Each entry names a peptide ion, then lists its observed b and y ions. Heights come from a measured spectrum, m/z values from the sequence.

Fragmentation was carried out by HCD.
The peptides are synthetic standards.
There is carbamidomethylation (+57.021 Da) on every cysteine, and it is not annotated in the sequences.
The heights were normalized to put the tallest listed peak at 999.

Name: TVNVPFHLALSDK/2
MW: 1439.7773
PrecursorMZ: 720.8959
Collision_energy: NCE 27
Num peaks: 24
147.113 28 y1
201.123 147 b2
262.140 18 y2
315.166 525 b3
349.172 47 y3
414.235 152 b4
462.256 19 y4
514.282 145 y9++
533.293 37 y5
563.816 38 y10++
620.838 178 y11++
646.377 32 y6
670.372 33 y12++
783.436 43 y7
795.415 7 b7
908.499 18 b8
930.504 33 y8
979.536 31 b9
1027.557 999 y9
1092.620 39 b10
1126.625 57 y10
1179.652 10 b11
1240.668 176 y11
1294.679 34 b12

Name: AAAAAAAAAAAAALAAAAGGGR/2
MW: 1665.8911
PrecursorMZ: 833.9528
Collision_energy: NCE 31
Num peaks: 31
143.081 36 b2
175.119 199 y1
214.119 225 b3
285.156 462 b4
289.162 34 y3
346.183 219 y4
356.193 715 b5
417.220 207 y5
427.230 926 b6
488.258 194 y6
498.267 999 b7
559.295 390 y7
569.304 979 b8
630.332 435 y8
640.341 752 b9
656.360 57 y17++
711.378 605 b10
743.416 413 y9
782.416 356 b11
814.453 599 y10
853.453 206 b12
885.490 795 y11
924.490 140 b13
956.527 913 y12
1027.564 886 y13
1037.574 82 b14
1098.601 757 y14
1169.639 681 y15
1240.676 413 y16
1311.713 278 y17
1382.750 124 y18

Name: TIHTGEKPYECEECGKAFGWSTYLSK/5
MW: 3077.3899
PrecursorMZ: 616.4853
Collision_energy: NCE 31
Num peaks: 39
147.113 288 y1
215.139 150 b2
234.145 999 y2
255.650 109 y4++
306.174 127 y5++
347.229 798 y3
349.690 93 y6++
352.198 570 b3
384.206 25 b7++
432.732 17 b8++
439.536 15 b11+++
442.729 19 y7++
453.246 175 b4
471.240 18 y8++
510.292 949 y4
514.264 63 b9++
578.785 135 b10++
588.275 23 y15+++
611.340 775 y5
639.310 145 b6
640.614 23 b16+++
658.801 146 b11++
664.293 77 b17+++
672.851 46 y12++
698.372 790 y6
713.315 57 b18+++
723.322 286 b12++
732.323 72 b19+++
752.866 119 y13++
767.405 109 b7
787.843 113 b13++
817.388 48 y14++
867.859 47 b14++
884.451 28 y7
896.369 124 b15++
941.473 60 y8
995.935 29 b17++
1156.563 27 b10
1574.679 20 b13

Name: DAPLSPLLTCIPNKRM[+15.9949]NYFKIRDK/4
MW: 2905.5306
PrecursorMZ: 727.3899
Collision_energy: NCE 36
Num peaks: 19
147.113 438 y1
187.071 229 b2
284.124 287 b3
397.208 74 b4
575.979 102 y13+++
700.700 83 y16+++
701.024 267 b18+++
738.394 214 y17+++
776.089 185 y18+++
808.440 999 y19+++
837.451 705 y20+++
863.464 859 y13++
907.496 137 y22+++
920.007 152 y14++
1000.022 248 y15++
1050.546 471 y16++
1107.088 251 y17++
1163.630 100 y18++
1212.156 88 y19++

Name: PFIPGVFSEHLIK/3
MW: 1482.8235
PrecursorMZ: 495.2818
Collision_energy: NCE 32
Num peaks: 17
147.113 273 y1
245.128 999 b2
260.197 89 y2
358.213 345 b3
363.711 71 y6++
373.281 58 y3
437.245 175 y7++
510.340 179 y4
512.287 286 b5
563.816 593 y10++
611.355 215 b6
639.382 88 y5
726.414 448 y6
873.483 380 y7
972.551 57 y8
1029.573 193 y9
1126.625 93 y10

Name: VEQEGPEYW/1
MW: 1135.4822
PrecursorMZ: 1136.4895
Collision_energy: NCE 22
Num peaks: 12
357.177 25 b3
368.160 64 y2
486.219 55 b4
543.241 80 b5
594.256 538 y4
640.294 23 b6
651.277 532 y5
769.336 334 b7
780.320 241 y6
908.378 306 y7
932.400 999 b8
1037.421 22 y8

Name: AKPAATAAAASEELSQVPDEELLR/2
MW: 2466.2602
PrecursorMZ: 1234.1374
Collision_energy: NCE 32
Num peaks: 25
175.119 197 y1
200.139 93 b2
368.229 87 b4
530.330 89 y4
611.351 127 b7
659.372 290 y5
753.425 116 b9
824.462 111 b10
871.452 999 y7
911.495 87 b11
970.520 235 y8
1098.579 165 y9
1134.571 218 y22++
1169.580 91 b13
1185.611 280 y10
1282.664 88 b14
1298.695 189 y11
1427.738 139 y12
1556.780 166 y13
1596.823 129 b17
1643.812 326 y14
1714.849 354 y15
1785.886 265 y16
1856.924 241 y17
1927.961 198 y18

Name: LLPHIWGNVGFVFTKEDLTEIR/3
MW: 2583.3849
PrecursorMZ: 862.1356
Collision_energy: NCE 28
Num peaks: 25
175.119 107 y1
227.175 148 b2
288.203 177 y2
461.287 163 b4
502.275 57 y8++
552.798 78 y9++
574.371 169 b5
617.840 86 b11++
626.333 80 y10++
631.377 115 y5
675.867 88 y11++
746.404 84 y6
749.401 60 y12++
777.912 69 y13++
875.447 283 y7
912.978 264 y16++
1003.542 192 y8
1006.018 999 y17++
1062.560 696 y18++
1087.605 79 b10
1104.589 175 y9
1131.089 101 y19++
1179.616 352 y20++
1234.673 78 b11
1251.658 187 y10

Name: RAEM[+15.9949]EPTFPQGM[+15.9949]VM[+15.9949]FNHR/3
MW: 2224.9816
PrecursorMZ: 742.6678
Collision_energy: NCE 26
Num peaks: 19
175.119 167 y1
312.178 46 y2
416.187 136 b7++
426.221 51 y3
512.229 163 y8++
573.289 46 y4
624.784 968 y10++
630.788 137 b11++
633.266 232 b5
698.318 175 y11++
704.305 43 b12++
720.325 170 y5
819.393 120 y6
831.367 378 b7
978.435 999 b8
1023.450 272 y8
1151.508 57 y9
1203.546 57 b10
1248.561 216 y10

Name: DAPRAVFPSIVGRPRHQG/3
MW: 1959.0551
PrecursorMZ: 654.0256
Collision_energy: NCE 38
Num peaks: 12
187.071 999 b2
204.098 226 y2
341.157 896 y3
594.311 948 y5
602.339 533 y11++
610.331 641 b6
675.873 599 y12++
683.883 261 b13++
757.399 717 b7
760.926 988 y14++
878.990 364 b16++
941.484 596 b9